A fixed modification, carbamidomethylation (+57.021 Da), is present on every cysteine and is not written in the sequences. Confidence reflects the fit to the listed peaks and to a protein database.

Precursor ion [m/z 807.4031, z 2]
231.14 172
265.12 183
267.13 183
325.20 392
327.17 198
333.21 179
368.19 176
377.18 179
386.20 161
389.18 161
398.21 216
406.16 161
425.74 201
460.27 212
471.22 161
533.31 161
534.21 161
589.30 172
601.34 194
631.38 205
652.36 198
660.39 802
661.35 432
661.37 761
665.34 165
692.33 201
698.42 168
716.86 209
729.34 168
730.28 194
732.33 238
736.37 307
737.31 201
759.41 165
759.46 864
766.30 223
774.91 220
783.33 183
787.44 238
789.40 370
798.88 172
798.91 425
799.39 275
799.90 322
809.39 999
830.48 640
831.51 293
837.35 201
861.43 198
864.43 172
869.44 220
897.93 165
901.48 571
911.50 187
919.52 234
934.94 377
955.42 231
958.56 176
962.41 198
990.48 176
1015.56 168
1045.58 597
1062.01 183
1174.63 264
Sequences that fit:
  EYFESQAVSLAEIK 99%
Mods: none; Elemental formula: C73H112N16O25; Bonds covered: 6 of 13; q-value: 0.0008; Observed mass: 1612.792 Da; Residues the ladder does not order: E1-Y2, Q6-A7, S9-K14
Peak annotations:
231.14 172 ?
265.12 183 a2
267.13 183 ?
325.20 392 ?
327.17 198 ?
333.21 179 ?
368.19 176 ?
377.18 179 ?
386.20 161 internal SQAV
389.18 161 ?
398.21 216 ?
406.16 161 ?
425.74 201 ?
460.27 212 ?
471.22 161 ?
533.31 161 ?
534.21 161 ?
589.30 172 ?
601.34 194 ?
631.38 205 ?
652.36 198 ?
660.39 802 y6
661.35 432 y12(2+)
661.37 761 ?
665.34 165 ?
692.33 201 ?
698.42 168 ?
716.86 209 ?
729.34 168 ?
730.28 194 ?
732.33 238 ?
736.37 307 ?
737.31 201 ?
759.41 165 ?
759.46 864 y7
766.30 223 b6-H2O
774.91 220 ?
783.33 183 ?
787.44 238 ?
789.40 370 ?
798.88 172 ?
798.91 425 ?
799.39 275 ?
799.90 322 ?
809.39 999 ?
830.48 640 ?
831.51 293 ?
837.35 201 b7-H2O
861.43 198 ?
864.43 172 ?
869.44 220 ?
897.93 165 ?
901.48 571 ?
911.50 187 ?
919.52 234 ?
934.94 377 ?
955.42 231 ?
958.56 176 y9
962.41 198 ?
990.48 176 ?
1015.56 168 ?
1045.58 597 y10
1062.01 183 ?
1174.63 264 y11

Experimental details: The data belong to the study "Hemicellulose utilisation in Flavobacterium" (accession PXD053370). Derived from Flavobacterium sp. F52. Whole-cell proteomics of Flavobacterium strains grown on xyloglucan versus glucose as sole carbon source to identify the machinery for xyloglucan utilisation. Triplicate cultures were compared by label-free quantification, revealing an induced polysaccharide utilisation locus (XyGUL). The sample: strain: DSM2064 (UW101); material: whole cells; medium: minimal A medium with xyloglucan. Proteins were proteolysed with trypsin. Acquisition was done on Orbitrap Fusion.